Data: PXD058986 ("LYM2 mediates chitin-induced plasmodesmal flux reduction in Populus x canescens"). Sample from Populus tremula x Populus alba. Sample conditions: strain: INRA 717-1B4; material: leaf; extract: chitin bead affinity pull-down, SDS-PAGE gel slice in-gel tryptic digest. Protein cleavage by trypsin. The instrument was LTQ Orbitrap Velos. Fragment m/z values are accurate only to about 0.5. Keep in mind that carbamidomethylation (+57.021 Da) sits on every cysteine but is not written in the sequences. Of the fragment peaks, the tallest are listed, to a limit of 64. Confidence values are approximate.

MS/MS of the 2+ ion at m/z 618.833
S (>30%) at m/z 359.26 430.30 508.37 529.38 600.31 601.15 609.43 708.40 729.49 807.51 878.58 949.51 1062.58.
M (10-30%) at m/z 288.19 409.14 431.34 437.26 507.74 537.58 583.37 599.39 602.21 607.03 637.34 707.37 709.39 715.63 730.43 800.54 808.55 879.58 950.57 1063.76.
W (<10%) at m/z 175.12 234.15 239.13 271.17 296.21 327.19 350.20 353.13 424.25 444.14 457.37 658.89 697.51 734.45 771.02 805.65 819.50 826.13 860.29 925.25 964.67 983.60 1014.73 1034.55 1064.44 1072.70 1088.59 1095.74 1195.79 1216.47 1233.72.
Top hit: [Gln->pyro-Glu]-QPDLAEAVAAIR - almost certain
Modified residues: cyclisation to pyroglutamate on the N-terminus | Chemical formula: C54H89N15O18 | Share of listed intensity explained: 71% | Bond coverage: 9 of 11 | Measured neutral mass: 1235.651 Da | Residues whose order the peaks leave open: Q1-D3
Peak labels:
ion	m/z
y1	175.12
y2-NH3	271.17
y2	288.19
a3	296.21
y3	359.26
y4	430.30
y4+i	431.34
b4	437.26
y9^2	457.37
b5	508.37
y5	529.38
y6-NH3	583.37
y6	600.31
b6	637.34
b7	708.40
b7+i	709.39
y7	729.49
y7+i	730.43
y8	800.54
b8	807.51
b8+i	808.55
b9	878.58
b9+i	879.58
b10	949.51
b10+i	950.57
a11	1034.55
b11	1062.58
b11+i	1063.76